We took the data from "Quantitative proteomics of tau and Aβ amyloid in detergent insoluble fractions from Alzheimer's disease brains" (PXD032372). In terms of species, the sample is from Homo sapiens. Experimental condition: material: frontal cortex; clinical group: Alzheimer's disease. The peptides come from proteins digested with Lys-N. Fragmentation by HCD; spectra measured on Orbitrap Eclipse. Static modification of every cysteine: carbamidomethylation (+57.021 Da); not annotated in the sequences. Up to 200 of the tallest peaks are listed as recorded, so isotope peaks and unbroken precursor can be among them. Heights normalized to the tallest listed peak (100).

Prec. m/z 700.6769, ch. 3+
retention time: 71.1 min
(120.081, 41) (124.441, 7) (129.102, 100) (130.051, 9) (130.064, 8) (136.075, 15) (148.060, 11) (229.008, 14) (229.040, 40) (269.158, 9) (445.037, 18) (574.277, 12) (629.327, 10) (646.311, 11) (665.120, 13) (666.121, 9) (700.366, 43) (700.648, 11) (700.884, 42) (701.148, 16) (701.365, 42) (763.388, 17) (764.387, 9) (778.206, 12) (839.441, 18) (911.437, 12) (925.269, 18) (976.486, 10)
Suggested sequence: KESVNAAFEM(+15.99)TLTEGSKLE
Match probability: 60%
Precursor neutral mass: 2099.009 Da
Assignments: imm. F at 120.081, y1-H2O at 130.051, y1 at 148.060, b6 at 629.327, y7 at 763.388, y7 13C at 764.387, b17-H2O^2+ at 911.437, b9 at 976.486